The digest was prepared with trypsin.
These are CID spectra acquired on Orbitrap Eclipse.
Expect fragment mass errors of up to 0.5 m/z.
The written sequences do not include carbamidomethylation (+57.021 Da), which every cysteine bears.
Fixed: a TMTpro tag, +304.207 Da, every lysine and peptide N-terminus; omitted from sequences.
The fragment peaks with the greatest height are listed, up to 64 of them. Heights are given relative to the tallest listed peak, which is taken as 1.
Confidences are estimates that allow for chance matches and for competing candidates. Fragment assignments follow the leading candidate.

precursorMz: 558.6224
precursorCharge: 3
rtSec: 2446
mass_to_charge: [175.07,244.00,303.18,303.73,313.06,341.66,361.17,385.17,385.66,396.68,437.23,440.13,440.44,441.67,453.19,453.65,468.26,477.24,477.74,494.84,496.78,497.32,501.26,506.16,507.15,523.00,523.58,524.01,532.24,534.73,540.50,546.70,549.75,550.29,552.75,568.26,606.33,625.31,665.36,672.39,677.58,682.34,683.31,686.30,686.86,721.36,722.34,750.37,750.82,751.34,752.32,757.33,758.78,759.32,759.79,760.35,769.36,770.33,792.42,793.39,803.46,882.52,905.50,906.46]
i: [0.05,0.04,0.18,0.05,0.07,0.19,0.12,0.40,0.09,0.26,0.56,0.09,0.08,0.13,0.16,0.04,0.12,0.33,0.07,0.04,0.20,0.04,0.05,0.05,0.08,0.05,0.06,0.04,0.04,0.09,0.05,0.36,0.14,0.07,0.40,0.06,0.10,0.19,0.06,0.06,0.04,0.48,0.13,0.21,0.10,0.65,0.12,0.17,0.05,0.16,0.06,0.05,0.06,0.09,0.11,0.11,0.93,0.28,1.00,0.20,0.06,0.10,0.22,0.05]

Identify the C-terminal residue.
Arginine, written R.

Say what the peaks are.
* 175.07 = y1 +R
* 303.18 = y2 +Q
* 440.13 = y3 +H
* 568.26 = y4 +Q
* 625.31 = y5 +G
* 682.34 = y6 +G
* 341.66 = y6^2+
* 769.36 = y7 +S
* 385.17 = y7^2+
* 882.52 = y8 +L
* 441.67 = y8^2+
* 477.24 = y9^2+ +A
* 534.73 = y10^2+ +D
* 507.15 = b2 +DS
* 606.33 = b3 +V
* 721.36 = b4 +D
* 792.42 = b5 +A
* 905.50 = b6 +L
* 453.19 = b6^2+
* 496.78 = b7^2+ +S
* 686.30 = b11^2+
* 750.37 = b12^2+ +Q
* 550.29 = y4-H2O
* 468.26 = y9-H2O^2+
* 552.75 = precursor-H2O^3+
* 683.31 = y6 iso1
* 722.34 = b4 iso1
* 770.33 = y7 iso1
* 793.39 = b5 iso1
* 906.46 = b6 iso1

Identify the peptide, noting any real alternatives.
DSVDALSGGQHQR
Confidence: 99%

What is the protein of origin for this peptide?
Zinc ABC transporter, ATP-binding protein ZnuC (KY5_2611, A0A291Q7F4), residues 141 to 153.